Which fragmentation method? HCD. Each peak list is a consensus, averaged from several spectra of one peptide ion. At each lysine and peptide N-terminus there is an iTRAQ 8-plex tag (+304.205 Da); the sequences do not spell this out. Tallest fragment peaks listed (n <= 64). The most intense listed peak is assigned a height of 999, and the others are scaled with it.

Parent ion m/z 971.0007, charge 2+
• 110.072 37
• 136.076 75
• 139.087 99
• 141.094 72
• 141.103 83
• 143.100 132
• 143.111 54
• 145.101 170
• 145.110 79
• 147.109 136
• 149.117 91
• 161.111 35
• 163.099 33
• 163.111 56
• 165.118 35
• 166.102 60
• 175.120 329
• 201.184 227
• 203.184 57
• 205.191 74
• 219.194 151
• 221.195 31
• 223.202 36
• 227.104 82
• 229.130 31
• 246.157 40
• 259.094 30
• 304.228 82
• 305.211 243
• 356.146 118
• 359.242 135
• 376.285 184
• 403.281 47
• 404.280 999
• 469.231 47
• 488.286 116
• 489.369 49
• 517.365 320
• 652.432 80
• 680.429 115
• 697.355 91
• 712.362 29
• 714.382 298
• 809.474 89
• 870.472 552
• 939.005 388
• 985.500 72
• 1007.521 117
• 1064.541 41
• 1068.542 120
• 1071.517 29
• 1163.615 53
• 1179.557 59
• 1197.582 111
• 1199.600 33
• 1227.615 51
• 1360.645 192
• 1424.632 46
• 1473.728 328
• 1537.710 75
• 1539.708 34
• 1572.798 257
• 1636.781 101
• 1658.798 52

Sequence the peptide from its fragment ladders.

Charge 2+ and m/z 971.0007 put the neutral mass of the precursor at 1939.987 Da.

With water plus a proton (19.018) as the starting point, the y ladder from the C-terminus reads:
y1 175.120: +156.102 = R
y2 246.157: +71.037 = A
y3 359.242: +113.085 = L/I
y4 488.286: +129.044 = E
y6 714.382: +226.096 = a gap consistent with E + P
y? 870.472: +156.090 = a gap consistent with R, or G + V
y? 985.500: +115.028 = D
y? 1424.632: +439.132 = a gap, not read here
y? 1537.710: +113.078 = L/I
Subtracting the last y ion from MH+: 403.28 = V with the terminal +304.21

b ions in order from the N-terminus, measured from a proton (1.007):
b1 404.280: +403.273 = V with the terminal +304.21
b2 517.365: +113.085 = L/I
b3 680.429: +163.064 = Y
b4 809.474: +129.045 = E
b6 1071.517: +262.043 = a gap consistent with D + M(+15.99)
b? 1227.615: +156.098 = a gap consistent with R, or G + V

From b 809.474, y 985.500 and the neutral mass: 147.03 = M(+15.99)

The steps fix VLYEM(ox)D[156.098][226.096]ELAR, where a mass stands for residues that they leave open. Mass does not tell L from I, so L stands for either.

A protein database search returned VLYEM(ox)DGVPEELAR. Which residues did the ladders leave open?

156.098: GV, 156.090 by calculation
226.096: PE, 226.095 by calculation
Whole peptide: calculated 1939.987 Da, measured 1939.987.

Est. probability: 0.99
Peak labels: 136.076 -> Y immonium, 175.120 -> y1, 227.104 -> int. PE, 229.130 -> y2-NH3, 246.157 -> y2, 259.094 -> int. EE, 305.211 -> intact tag, 356.146 -> int. PEE, 359.242 -> y3, 376.285 -> a1, 404.280 -> b1, 469.231 -> int. PEEL, 488.286 -> y4, 489.369 -> a2, 517.365 -> b2, 652.432 -> a3, 680.429 -> b3, 697.355 -> y6-NH3, 714.382 -> y6, 809.474 -> b4, 870.472 -> y8, 939.005 -> precursor-CH4SO^2+, 985.500 -> y9, 1068.542 -> y10-CH4SO, 1071.517 -> b6, 1163.615 -> b8-CH4SO, 1197.582 -> y11-CH4SO, 1227.615 -> b8, 1360.645 -> y12-CH4SO, 1424.632 -> y12, 1473.728 -> y13-CH4SO, 1537.710 -> y13